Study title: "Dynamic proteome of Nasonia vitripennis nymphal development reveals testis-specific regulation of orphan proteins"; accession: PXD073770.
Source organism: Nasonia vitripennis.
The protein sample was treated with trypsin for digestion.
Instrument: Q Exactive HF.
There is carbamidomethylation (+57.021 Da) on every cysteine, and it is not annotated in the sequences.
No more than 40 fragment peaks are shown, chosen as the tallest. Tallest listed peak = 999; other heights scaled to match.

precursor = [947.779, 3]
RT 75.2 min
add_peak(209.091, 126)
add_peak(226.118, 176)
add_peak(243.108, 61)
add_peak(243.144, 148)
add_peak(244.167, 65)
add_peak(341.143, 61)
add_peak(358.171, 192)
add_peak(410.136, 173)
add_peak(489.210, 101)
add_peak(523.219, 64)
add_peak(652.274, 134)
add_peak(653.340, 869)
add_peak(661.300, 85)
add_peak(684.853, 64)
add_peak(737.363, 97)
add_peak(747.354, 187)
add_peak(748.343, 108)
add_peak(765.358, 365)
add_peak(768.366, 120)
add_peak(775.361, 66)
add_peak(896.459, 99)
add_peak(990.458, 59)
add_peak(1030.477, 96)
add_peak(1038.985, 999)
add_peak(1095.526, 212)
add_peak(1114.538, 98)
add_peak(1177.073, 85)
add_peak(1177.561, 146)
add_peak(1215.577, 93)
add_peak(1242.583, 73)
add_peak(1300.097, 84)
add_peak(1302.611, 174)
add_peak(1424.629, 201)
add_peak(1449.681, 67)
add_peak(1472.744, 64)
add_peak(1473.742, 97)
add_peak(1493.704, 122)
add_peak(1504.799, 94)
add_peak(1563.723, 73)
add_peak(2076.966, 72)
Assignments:
653.340 y5
768.366 y6 +D
896.459 y7 +K
1114.538 y9 +SM
1215.577 y10 +T
1302.611 y11 +S
1449.681 y12 +F
1563.723 y13 +N
990.458 y17(2+)
2076.966 y18 +P
1038.985 y18(2+)
1095.526 y19(2+) +I
1242.583 y21(2+) +MY
1300.097 y22(2+) +D
243.144 b2 +NK
358.171 b3 +D
489.210 b4 +M
652.274 b5 +Y
765.358 b6 +I
1030.477 y18-17(2+)
226.118 b2-17
341.143 b3-17
747.354 b6-18
737.363 a6
410.136 internal-DMY
523.219 internal-DMYI
Peptide: NKDMYIPSSLENFSTSMKDPAFYR (confidence 99%)
Chemical formula: C126H189N31O40S2
Monoisotopic mass: 2840.3150 Da
Bonds covered: 14 of 23
From protein: Uncharacterized protein (A0A7M7TCF4)
Location: 417-440
Taxon: Nasonia vitripennis
Stretches of unproven order: N1-K2, S8-E11, S16-M17, P20-R24